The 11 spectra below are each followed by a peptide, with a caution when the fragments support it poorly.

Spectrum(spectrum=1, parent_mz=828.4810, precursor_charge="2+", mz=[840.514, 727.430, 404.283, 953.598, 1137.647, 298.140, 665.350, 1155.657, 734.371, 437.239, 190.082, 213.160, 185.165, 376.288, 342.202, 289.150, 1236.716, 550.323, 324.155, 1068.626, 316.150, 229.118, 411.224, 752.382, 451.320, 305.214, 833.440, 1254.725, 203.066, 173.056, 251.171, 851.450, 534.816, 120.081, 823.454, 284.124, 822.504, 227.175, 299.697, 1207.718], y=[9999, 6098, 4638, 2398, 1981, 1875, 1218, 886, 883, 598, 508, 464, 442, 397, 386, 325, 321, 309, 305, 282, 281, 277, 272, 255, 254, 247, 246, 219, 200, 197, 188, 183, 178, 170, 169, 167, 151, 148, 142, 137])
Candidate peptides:
* (tmtpro)-VPPEIIDSVIVGN - 99%
Modifications: a TMTpro tag on the N-terminus | Mass error: +0.5 ppm | Explained intensity: 92% | Taxon: Python bivittatus
Labelled peaks:
190.082,y2
289.150,y3
404.283,b1
727.430,b4
840.514,b5
953.598,b6
1068.626,b7
1155.657,b8
1254.725,b9
173.056,y2-17
822.504,b5-18
1137.647,b8-18
1236.716,b9-18
376.288,a1
185.165,int(VI-28)
203.066,int(DS)
213.160,int(VI)
227.175,int(II)
229.118,int(ID)
298.140,int(IDS-18)
316.150,int(IDS)
324.155,int(PPE)
342.202,int(IID)
437.239,int(PPEI)
550.323,int(PPEII)
665.350,int(PPEIID)
305.214,cleaved tag

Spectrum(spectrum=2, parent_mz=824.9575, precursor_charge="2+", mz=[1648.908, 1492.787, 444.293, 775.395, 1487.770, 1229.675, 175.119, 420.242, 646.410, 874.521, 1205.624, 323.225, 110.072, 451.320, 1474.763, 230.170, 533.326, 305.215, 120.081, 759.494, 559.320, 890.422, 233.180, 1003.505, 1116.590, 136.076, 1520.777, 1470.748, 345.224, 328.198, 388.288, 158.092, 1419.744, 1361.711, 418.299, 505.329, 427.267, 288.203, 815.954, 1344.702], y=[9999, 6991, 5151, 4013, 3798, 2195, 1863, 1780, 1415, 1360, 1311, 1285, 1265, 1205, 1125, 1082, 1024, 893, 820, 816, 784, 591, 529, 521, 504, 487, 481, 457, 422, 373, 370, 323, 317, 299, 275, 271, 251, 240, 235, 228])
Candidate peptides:
* (tmtpro)-DLLIDSEDVGIR - 99%
Modifications: a TMTpro tag on the N-terminus | Mass error: +0.0 ppm | Explained intensity: 64% | Taxon: Python bivittatus
Labelled peaks:
175.119,y1
288.203,y2
345.224,y3
444.293,y4
559.320,y5
775.395,y7
890.422,y8
1003.505,y9
1116.590,y10
1229.675,y11
420.242,b1
533.326,b2
646.410,b3
759.494,b4
874.521,b5
1205.624,b8
1361.711,b10
158.092,y1-17
328.198,y3-17
427.267,y4-17
505.329,a2
815.954,prec-18^2+
1648.908,prec
305.215,cleaved tag

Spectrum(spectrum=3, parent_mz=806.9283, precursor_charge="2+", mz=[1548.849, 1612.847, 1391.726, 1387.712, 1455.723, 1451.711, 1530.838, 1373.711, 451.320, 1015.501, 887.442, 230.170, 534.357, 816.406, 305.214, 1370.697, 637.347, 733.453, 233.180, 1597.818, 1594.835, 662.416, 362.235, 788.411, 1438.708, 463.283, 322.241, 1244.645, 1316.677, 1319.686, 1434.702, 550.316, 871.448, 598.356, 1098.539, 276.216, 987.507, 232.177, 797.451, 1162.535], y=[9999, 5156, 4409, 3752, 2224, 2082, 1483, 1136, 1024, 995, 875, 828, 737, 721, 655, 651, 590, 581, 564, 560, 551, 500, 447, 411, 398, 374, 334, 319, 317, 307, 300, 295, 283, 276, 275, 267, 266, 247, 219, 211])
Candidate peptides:
* (tmtpro)-GTSSYAQM(diox)K(tmtpro) - 40%
Labelled peaks:
451.320,y1
362.235,b1
463.283,b2
550.316,b3
637.347,b4
871.448,b6
1162.535,b8
1612.847,prec
305.214,cleaved tag

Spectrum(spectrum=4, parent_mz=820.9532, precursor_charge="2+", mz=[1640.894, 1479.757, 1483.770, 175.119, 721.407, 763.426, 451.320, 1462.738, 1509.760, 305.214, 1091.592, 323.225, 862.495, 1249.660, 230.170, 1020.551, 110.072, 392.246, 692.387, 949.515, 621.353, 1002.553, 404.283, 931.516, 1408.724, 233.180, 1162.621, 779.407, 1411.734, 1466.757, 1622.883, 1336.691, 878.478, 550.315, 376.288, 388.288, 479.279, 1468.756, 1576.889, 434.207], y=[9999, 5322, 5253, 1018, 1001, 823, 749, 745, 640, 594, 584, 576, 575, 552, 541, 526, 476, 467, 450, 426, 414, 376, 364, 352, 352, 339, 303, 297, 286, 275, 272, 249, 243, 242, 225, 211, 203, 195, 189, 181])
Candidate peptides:
* (tmtpro)-SSAAAAVSAAVLM(diox)R - 85%
Modifications: a TMTpro tag on the N-terminus and dioxidation on M13 | Mass error: +1.9 ppm | Explained intensity: 50% | Taxon: Python bivittatus
Labelled peaks:
175.119,y1
779.407,y7
878.478,y8
1162.621,y12
1249.660,y13
392.246,b1
479.279,b2
550.315,b3
621.353,b4
692.387,b5
763.426,b6
862.495,b7
949.515,b8
1020.551,b9
1091.592,b10
434.207,y3-17
931.516,b8-18
1002.553,b9-18
1640.894,prec
305.214,cleaved tag

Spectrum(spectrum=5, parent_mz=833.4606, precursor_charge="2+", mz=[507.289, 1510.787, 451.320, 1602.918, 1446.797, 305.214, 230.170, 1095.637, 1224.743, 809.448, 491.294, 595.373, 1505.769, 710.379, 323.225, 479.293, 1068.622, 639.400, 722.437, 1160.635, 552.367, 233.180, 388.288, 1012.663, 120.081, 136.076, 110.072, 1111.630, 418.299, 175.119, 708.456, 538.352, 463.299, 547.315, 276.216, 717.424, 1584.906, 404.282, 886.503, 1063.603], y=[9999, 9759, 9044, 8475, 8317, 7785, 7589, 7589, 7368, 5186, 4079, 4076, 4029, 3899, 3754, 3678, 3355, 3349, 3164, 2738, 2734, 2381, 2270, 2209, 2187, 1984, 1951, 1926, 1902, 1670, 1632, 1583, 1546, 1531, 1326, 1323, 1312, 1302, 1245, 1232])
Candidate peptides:
* (tmtpro)-W(ox)PLYM(ox)STK(tmtpro) - 50%
* (tmtpro)-WP(ox)LYM(ox)STK(tmtpro) - 20%
Labelled peaks, assuming the first:
451.320,y1
552.367,y2
639.400,y3
507.289,b1
717.424,b3
722.437,y4-64
1095.637,y7-64
479.293,a1
136.076,Imm-Y
305.214,cleaved tag

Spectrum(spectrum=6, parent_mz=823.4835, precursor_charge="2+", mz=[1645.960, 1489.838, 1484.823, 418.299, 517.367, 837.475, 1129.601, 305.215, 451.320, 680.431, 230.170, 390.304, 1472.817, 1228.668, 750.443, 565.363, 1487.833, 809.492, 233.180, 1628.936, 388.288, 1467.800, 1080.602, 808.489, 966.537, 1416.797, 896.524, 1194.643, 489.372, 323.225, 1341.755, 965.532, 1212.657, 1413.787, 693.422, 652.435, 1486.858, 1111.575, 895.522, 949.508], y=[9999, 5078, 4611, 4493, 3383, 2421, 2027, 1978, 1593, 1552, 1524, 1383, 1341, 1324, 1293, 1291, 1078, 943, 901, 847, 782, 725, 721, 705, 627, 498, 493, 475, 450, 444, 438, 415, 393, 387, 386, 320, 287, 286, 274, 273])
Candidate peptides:
* (tmtpro)-LVYQSGQNK(tmtpro) via the M+1 peak - 99%
Modifications: a TMTpro tag on the N-terminus and a TMTpro tag on K9 | Explained intensity: 44% | Taxon: Python bivittatus
Labelled peaks:
451.320,y1
565.363,y2
693.422,y3
750.443,y4
837.475,y5
965.532,y6
418.299,b1
517.367,b2
680.431,b3
808.489,b4
895.522,b5
1080.602,b7
1194.643,b8
1111.575,y7-17
390.304,a1
489.372,a2
652.435,a3
305.215,cleaved tag
809.492,b4 iso1
896.524,b5 iso1
966.537,y6 iso1

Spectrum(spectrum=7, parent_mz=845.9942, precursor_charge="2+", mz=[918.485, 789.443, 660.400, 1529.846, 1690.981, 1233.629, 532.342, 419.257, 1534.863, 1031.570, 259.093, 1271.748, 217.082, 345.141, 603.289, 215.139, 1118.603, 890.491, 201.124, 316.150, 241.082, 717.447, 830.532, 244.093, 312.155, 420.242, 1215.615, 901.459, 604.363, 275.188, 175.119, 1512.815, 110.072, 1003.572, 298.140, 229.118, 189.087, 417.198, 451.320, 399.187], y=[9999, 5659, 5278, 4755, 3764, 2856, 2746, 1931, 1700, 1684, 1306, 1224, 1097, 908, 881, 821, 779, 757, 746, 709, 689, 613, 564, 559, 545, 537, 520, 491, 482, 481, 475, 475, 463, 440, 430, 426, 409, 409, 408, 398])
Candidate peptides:
* (tmtpro)-DALLIIQW(diox)NIR - 40%
Labelled peaks:
175.119,y1
1271.748,y10
420.242,b1
604.363,b3
717.447,b4
830.532,b5
603.289,y4-17
1690.981,prec

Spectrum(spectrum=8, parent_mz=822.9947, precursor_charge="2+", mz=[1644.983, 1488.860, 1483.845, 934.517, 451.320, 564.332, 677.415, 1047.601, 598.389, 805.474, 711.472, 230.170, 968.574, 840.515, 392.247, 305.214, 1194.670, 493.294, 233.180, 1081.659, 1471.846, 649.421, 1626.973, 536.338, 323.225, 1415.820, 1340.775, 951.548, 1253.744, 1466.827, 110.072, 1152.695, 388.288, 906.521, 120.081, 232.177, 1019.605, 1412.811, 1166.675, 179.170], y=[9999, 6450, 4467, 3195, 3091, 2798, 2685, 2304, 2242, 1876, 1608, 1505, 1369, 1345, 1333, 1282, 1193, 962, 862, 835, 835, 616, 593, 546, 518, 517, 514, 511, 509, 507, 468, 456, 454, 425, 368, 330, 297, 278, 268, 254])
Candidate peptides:
* (tmtpro)-STALQP(ox)YIK(tmtpro) - 70%
Labelled peaks:
451.320,y1
840.515,y4
968.574,y5
1081.659,y6
1152.695,y7
1253.744,y8
392.247,b1
493.294,b2
564.332,b3
677.415,b4
805.474,b5
1194.670,b8
951.548,y5-17
536.338,a3
649.421,a4
1166.675,a8
1644.983,prec
305.214,cleaved tag

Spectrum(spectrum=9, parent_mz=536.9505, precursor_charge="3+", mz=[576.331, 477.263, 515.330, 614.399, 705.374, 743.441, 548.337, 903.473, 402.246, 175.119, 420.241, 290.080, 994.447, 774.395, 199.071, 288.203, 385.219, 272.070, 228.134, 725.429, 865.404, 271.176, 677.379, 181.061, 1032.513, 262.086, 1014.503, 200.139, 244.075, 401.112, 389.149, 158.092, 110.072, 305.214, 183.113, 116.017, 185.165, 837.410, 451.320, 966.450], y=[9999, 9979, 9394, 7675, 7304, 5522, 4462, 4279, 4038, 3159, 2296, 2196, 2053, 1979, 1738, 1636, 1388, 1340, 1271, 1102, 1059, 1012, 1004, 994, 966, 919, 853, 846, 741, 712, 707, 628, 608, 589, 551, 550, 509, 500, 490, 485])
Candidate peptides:
* (tmtpro)-DGVEC(cam)EVINLR via the M+1 peak - 99%
Modifications: a TMTpro tag on the N-terminus and carbamidomethylation on C5 | Explained intensity: 91% | Taxon: Python bivittatus
Labelled peaks:
175.119,y1
288.203,y2
402.246,y3
515.330,y4
614.399,y5
743.441,y6
903.473,y7
1032.513,y8
420.241,b1
477.263,b2
576.331,b3
705.374,b4
865.404,b5
994.447,b6
158.092,y1-17
271.176,y2-17
385.219,y3-17
725.429,y6-18
1014.503,y8-18
548.337,a3
677.379,a4
837.410,a5
966.450,a6
200.139,int(IN-28)
228.134,int(IN)
262.086,int(EC(cam)-28)
272.070,int(EC(cam)-18)
290.080,int(EC(cam))
389.149,int(VEC(cam))
305.214,cleaved tag

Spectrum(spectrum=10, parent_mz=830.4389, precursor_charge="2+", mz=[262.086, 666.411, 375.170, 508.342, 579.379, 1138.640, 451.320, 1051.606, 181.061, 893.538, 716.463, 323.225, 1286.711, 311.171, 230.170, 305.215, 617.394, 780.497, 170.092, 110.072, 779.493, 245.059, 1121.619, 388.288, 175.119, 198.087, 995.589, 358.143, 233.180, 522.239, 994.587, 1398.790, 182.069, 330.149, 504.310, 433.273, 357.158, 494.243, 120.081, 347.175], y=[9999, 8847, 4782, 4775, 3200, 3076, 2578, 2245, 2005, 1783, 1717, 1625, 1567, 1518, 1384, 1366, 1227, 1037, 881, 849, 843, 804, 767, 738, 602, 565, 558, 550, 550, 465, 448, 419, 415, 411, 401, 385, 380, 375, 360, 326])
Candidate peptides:
* NM(ox)LFSGTNISAGK(tmtpro) - 99%
Modifications: oxidation on M2 and a TMTpro tag on K13 | Mass error: +0.6 ppm | Explained intensity: 76% | Taxon: Python bivittatus
Labelled peaks:
451.320,y1
508.342,y2
579.379,y3
666.411,y4
779.493,y5
893.538,y6
994.587,y7
1051.606,y8
1138.640,y9
1398.790,y11
262.086,b2
375.170,b3
522.239,b4
1121.619,y9-17
198.087,b2-64
245.059,b2-17
311.171,b3-64
357.158,b3-18
358.143,b3-17
347.175,a3
494.243,a4
120.081,Imm-F
305.215,cleaved tag
995.589,y7 iso1

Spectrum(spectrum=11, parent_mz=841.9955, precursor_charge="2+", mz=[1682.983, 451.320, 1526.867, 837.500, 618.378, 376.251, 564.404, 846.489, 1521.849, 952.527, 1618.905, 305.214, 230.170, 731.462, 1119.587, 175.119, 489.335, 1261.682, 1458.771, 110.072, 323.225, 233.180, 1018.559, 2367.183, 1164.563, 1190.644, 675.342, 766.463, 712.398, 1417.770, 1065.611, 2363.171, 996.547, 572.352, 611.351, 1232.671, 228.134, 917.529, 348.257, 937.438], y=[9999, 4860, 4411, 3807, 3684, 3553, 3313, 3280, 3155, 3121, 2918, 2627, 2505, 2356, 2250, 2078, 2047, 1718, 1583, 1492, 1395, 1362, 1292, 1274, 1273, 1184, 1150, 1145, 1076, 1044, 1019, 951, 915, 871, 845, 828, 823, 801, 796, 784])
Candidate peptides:
* (tmtpro)-AIEIN(deam)ASDIK(tmtpro) - 99%
Modifications: a TMTpro tag on the N-terminus, deamidation on N5 and a TMTpro tag on K10 | Mass error: +1.0 ppm | Explained intensity: 58% | Taxon: Python bivittatus
Labelled peaks:
451.320,y1
564.404,y2
766.463,y4
837.500,y5
952.527,y6
1065.611,y7
376.251,b1
489.335,b2
618.378,b3
731.462,b4
846.489,b5
917.529,b6
1119.587,b8
1232.671,b9
348.257,a1
1682.983,prec
305.214,cleaved tag

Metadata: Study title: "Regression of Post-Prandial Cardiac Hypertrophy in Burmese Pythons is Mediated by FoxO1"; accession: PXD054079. In terms of species, the sample is from Python bivittatus. Peptides were produced with trypsin as the protease. Measured on Q Exactive HF-X. Fragments with a clear isotope pattern were recalculated as singly charged ions.